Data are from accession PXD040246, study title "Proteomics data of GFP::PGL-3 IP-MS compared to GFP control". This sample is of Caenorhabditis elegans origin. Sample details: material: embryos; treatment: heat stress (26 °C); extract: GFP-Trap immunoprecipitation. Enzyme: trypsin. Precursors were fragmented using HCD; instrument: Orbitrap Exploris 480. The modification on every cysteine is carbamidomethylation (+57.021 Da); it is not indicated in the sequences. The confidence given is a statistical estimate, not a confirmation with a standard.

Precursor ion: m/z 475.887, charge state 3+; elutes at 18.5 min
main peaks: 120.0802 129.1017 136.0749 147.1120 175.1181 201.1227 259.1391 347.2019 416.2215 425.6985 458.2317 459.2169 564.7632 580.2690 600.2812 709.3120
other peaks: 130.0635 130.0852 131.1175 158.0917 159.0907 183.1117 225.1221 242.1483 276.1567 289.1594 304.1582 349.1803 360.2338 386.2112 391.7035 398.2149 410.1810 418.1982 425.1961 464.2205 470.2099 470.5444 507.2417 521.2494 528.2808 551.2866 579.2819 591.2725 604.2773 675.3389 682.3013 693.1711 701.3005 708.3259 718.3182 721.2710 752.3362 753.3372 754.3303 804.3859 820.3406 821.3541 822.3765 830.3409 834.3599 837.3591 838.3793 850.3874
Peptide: RASTYENWENR
ID confidence: 0.99
Calculated monoisotopic mass: 1424.6433 Da | Explained intensity: 27% | Protein: Condensin complex subunit 1 (dpy-28, Q9U2M1) | Taxon: Caenorhabditis elegans
Peak assignments:
175.1181  y(1)
136.0749  imm. Y
416.2215  b(4)
418.1982  y(3)
289.1594  y(2)
579.2819  b(5)
159.0907  imm. W
158.0917  b(3) 2+
708.3259  b(6)
604.2773  y(4)
822.3765  b(7)
470.5444  p-NH3 3+ iso1
718.3182  y(5)
470.2099  p-NH3 3+
398.2149  b(4)-H2O
551.2866  a(5)
701.3005  y(5)-NH3
830.3409  y(6)-NH3